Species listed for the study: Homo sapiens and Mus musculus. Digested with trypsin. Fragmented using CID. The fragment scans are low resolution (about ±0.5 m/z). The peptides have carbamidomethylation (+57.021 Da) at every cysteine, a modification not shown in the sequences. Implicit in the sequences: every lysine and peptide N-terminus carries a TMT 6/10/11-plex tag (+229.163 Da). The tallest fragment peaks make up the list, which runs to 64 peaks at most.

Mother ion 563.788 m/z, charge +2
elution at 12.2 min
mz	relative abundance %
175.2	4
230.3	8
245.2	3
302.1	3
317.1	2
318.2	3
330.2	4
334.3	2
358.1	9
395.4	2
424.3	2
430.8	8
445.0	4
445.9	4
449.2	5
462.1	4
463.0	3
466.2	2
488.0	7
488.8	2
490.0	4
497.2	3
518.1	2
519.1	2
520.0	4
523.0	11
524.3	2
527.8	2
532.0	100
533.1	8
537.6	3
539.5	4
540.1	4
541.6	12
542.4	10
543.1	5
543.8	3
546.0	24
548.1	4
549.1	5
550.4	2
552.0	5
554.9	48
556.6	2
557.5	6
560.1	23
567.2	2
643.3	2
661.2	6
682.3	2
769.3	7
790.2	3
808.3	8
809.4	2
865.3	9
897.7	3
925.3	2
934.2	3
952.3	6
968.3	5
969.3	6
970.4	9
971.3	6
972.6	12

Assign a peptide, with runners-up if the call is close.
QSDTFGSR
Reliability: near certain

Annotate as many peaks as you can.
466.2 -> y4, 567.2 -> y5, 682.3 -> y6, 358.1 -> b1, 560.1 -> b3, 661.2 -> b4, 808.3 -> b5, 865.3 -> b6, 952.3 -> b7, 302.1 -> y3-17, 549.1 -> y5-18, 543.1 -> b3-17, 643.3 -> b4-18, 790.2 -> b5-18, 934.2 -> b7-18, 330.2 -> a1, 532.0 -> a3, 554.9 -> precursor-18^2, 809.4 -> b5 isotope

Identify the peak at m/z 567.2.
m/z 567.2 is assigned as y5, that is, the last 5 residues (TFGSR), charge 1+.